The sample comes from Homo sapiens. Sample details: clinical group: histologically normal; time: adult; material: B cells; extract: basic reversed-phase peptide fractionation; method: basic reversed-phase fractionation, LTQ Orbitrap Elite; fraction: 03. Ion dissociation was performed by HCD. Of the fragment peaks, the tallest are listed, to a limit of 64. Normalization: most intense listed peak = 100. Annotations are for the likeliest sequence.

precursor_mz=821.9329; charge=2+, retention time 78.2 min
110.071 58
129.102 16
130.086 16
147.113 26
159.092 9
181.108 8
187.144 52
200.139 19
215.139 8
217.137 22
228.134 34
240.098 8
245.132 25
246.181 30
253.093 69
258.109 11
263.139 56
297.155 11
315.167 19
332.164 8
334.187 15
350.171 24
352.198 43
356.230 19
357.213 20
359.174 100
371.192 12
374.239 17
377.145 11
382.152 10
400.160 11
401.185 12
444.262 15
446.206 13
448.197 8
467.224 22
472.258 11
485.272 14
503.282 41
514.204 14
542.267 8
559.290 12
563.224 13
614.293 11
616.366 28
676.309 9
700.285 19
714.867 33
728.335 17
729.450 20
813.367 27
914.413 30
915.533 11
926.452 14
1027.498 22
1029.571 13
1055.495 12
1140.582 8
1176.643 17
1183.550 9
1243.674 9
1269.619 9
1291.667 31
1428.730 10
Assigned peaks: imm(H) 110.071, y_1-H2O 129.102, y_1-NH3 130.086, y_1 147.113, imm(W) 159.092, a_2 187.144, internal QV-CO 200.139, b_2 215.139, internal QV 228.134, internal EQ-H2O 240.098, y_2 246.181, internal HD 253.093, internal EQ 258.109, b_3-H2O 334.187, b_3 352.198, y_3-H2O 356.230, y_3-NH3 357.213, internal IEQ 371.192, y_3 374.239, internal DFN 377.145, internal HDF 400.160, internal FNW 448.197, b_4 467.224, y_4-H2O 485.272, y_4 503.282, internal HDFN 514.204, internal DFNW 563.224, b_5 614.293, y_5 616.366, y_11(2+) 714.867, b_6 728.335, y_6 729.450, b_7 914.413, y_7 915.533, b_8 1027.498, y_8 1029.571, b_9 1140.582, y_9 1176.643, b_10 1269.619, y_10 1291.667, y_11 1428.730
Call: TIHDFNWLIEQVK
ID confidence: 0.99
Formula: C77H115N19O21 | Calculated monoisotopic mass: 1641.8515 Da | Mass error: -0.1 ppm | Share of listed intensity explained: 66% | Cleavages seen: 11 of 12 | Source protein: Damage-control phosphatase ARMT1 (ARMT1, Q9H993) | Protein positions: 293-305 | Taxon: Homo sapiens | Residues whose order the peaks leave open: T1-I2